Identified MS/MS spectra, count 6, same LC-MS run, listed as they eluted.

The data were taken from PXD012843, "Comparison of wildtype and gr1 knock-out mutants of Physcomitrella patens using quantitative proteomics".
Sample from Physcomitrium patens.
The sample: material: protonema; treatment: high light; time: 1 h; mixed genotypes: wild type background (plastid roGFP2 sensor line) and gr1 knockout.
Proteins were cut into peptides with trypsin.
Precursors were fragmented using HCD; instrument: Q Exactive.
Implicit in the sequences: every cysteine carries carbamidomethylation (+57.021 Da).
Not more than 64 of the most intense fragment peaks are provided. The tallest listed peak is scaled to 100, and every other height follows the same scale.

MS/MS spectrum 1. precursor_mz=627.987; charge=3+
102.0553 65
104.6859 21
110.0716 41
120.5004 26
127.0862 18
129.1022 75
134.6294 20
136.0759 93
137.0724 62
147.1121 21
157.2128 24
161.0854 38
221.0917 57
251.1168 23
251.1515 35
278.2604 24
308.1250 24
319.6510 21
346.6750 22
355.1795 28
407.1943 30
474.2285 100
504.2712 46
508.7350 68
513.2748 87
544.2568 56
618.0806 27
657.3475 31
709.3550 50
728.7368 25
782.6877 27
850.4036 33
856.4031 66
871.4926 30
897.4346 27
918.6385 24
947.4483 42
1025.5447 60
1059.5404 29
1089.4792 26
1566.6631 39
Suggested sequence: KAEEPATEPGTIIHMEK as its M+1 isotope (confidence 90%)
Protein match: Remorin C-terminal domain-containing protein (LOC112288769, A0A2K1JUP7)
Protein positions: 51-67
Organism: Physcomitrium patens
Interpreted peaks:
102.0553: E immonium
110.0716: H immonium
129.1022: y1-18
147.1121: y1
355.1795: b7-18^2
407.1943: y3
504.2712: y9-18^2
513.2748: y9^2
544.2568: y4
657.3475: y5
709.3550: b7-18
856.4031: b8
1025.5447: y9

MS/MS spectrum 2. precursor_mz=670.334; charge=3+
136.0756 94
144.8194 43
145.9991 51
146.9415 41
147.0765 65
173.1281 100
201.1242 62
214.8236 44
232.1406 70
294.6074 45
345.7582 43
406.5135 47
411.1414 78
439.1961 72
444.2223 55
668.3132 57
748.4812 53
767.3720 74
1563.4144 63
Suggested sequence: VTEEVNGNGELVVHSPDGR as its M+1 isotope (confidence 85%)
Protein match: Uncharacterized protein (LOC112293625, A9SIC8)
Protein positions: 8-26
Organism: Physcomitrium patens
Interpreted peaks:
173.1281: a2
201.1242: b2
232.1406: y2
444.2223: y4
668.3132: y6

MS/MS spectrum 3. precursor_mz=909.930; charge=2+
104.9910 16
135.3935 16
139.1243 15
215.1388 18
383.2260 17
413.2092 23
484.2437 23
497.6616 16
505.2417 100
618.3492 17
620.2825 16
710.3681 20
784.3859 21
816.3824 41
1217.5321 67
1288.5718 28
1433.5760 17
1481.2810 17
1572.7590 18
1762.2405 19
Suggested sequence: VSLTEAPEEEIDPCTK as its M+1 isotope (confidence 90%)
Interpreted peaks:
215.1388: LT internal
383.2260: b4-18
505.2417: y4
620.2825: y5
816.3824: y14^2
1217.5321: y10
1288.5718: y11

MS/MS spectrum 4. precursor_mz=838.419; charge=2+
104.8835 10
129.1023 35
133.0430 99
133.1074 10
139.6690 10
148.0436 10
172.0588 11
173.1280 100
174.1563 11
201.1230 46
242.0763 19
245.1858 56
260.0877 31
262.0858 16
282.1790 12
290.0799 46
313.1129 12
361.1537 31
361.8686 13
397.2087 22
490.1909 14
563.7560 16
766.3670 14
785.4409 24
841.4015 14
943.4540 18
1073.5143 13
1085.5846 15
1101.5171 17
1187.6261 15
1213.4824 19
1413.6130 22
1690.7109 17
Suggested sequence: SLCETGDKPIADGSLL (confidence 90%)
Interpreted peaks:
133.0430: C(cam) immonium
173.1280: a2
201.1230: b2
242.0763: DGS-18 internal
245.1858: y2
260.0877: DGS internal
282.1790: PIA internal
361.1537: b3
397.2087: PIAD internal
490.1909: b4
785.4409: y8
1085.5846: y11
1101.5171: b10

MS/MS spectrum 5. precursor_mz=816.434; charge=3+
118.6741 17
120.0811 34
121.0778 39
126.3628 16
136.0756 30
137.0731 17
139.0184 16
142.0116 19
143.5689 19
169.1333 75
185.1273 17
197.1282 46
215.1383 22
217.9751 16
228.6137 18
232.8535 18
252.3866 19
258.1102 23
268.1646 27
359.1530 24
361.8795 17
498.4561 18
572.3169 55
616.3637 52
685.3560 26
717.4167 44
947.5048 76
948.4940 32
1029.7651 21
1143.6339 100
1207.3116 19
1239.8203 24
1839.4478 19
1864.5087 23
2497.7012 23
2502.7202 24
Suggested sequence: ALTAAGEAFSVGDLPVTETPVATTK as its M+1 isotope (confidence 90%)
Protein match: Uncharacterized protein (LOC112295004, A0A2K1IZJ7)
Protein positions: 212-236
Organism: Physcomitrium patens
Interpreted peaks:
120.0811: F immonium
185.1273: b2
258.1102: AGE internal
268.1646: b3-18
572.3169: y11^2
616.3637: y6
685.3560: b8
717.4167: y7
947.5048: y9
1143.6339: y11

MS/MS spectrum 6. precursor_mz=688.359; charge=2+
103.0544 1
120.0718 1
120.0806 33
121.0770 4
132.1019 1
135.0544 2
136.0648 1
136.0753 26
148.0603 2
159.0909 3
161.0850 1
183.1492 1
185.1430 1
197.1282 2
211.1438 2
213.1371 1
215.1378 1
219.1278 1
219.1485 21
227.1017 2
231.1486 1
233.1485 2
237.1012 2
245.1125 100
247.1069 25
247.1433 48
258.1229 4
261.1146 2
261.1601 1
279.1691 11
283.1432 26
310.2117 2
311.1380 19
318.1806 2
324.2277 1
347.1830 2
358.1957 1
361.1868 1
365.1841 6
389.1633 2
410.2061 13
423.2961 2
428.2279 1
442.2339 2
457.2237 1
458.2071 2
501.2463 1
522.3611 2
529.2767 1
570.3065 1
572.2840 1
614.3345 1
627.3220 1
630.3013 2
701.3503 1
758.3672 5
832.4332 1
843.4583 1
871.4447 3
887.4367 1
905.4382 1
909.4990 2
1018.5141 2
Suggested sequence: WAMLGAAGIFIPE (confidence 99%)
Interpreted peaks:
120.0806: F immonium
148.0603: y1
159.0909: W immonium
227.1017: y2-18
245.1125: y2
258.1229: b2
318.1806: GIF internal
358.1957: y3
389.1633: b3
630.3013: b6
701.3503: b7
758.3672: b8
871.4447: b9
1018.5141: b10